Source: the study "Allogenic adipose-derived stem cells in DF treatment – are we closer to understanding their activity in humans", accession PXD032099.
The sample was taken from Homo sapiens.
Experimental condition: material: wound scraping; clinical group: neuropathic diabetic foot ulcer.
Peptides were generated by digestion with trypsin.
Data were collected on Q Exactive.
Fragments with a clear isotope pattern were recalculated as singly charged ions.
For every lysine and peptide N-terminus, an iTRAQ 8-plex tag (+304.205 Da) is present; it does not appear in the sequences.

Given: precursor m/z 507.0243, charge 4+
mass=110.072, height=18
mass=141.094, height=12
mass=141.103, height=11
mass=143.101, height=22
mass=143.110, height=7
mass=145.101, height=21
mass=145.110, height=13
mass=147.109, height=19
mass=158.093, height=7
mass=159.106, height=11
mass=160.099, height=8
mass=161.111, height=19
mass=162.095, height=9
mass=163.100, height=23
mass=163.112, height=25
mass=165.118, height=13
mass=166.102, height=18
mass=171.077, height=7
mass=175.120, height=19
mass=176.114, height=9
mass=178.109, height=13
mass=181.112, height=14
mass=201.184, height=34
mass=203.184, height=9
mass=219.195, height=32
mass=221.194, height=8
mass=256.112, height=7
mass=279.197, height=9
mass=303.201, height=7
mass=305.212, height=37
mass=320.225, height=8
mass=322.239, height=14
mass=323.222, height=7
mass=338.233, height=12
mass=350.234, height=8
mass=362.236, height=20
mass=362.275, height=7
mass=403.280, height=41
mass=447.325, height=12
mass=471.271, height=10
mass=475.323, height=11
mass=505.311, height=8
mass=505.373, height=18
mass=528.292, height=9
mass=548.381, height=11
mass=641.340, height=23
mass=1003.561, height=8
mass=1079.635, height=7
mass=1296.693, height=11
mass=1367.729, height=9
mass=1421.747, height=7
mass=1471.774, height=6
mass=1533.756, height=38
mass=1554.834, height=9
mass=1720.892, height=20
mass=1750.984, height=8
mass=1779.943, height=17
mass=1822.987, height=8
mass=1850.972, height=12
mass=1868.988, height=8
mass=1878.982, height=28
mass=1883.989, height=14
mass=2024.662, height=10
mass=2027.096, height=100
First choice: GLP[Oxidation]GERGRP[Oxidation]GAP[Oxidation]GPAGAR (prob. 0.35)
Precursor neutral mass: 2024.068 Da
Ion assignments:
mass=110.072, height=18 "none"
mass=141.094, height=12 "none"
mass=141.103, height=11 "none"
mass=143.101, height=22 "none"
mass=143.110, height=7 "none"
mass=145.101, height=21 "none"
mass=145.110, height=13 "none"
mass=147.109, height=19 "none"
mass=158.093, height=7 "y1-NH3"
mass=159.106, height=11 "none"
mass=160.099, height=8 "none"
mass=161.111, height=19 "none"
mass=162.095, height=9 "none"
mass=163.100, height=23 "none"
mass=163.112, height=25 "none"
mass=165.118, height=13 "none"
mass=166.102, height=18 "none"
mass=171.077, height=7 "none"
mass=175.120, height=19 "y1"
mass=176.114, height=9 "none"
mass=178.109, height=13 "none"
mass=181.112, height=14 "none"
mass=201.184, height=34 "none"
mass=203.184, height=9 "none"
mass=219.195, height=32 "none"
mass=221.194, height=8 "none"
mass=256.112, height=7 "none"
mass=279.197, height=9 "none"
mass=303.201, height=7 "none"
mass=305.212, height=37 "intact tag"
mass=320.225, height=8 "none"
mass=322.239, height=14 "none"
mass=323.222, height=7 "none"
mass=338.233, height=12 "none"
mass=350.234, height=8 "none"
mass=362.236, height=20 "b1"
mass=362.275, height=7 "none"
mass=403.280, height=41 "none"
mass=447.325, height=12 "a2"
mass=471.271, height=10 "y5"
mass=475.323, height=11 "b2"
mass=505.311, height=8 "none"
mass=505.373, height=18 "none"
mass=528.292, height=9 "y6"
mass=548.381, height=11 "none"
mass=641.340, height=23 "y7"
mass=1003.561, height=8 "none"
mass=1079.635, height=7 "none"
mass=1296.693, height=11 "b10-NH3"
mass=1367.729, height=9 "b11-NH3"
mass=1421.747, height=7 "none"
mass=1471.774, height=6 "none"
mass=1533.756, height=38 "y16-NH3"
mass=1554.834, height=9 "b13"
mass=1720.892, height=20 "none"
mass=1750.984, height=8 "none"
mass=1779.943, height=17 "b16"
mass=1822.987, height=8 "a17"
mass=1850.972, height=12 "b17"
mass=1868.988, height=8 "none"
mass=1878.982, height=28 "none"
mass=1883.989, height=14 "none"
mass=2024.662, height=10 "none"
mass=2027.096, height=100 "none"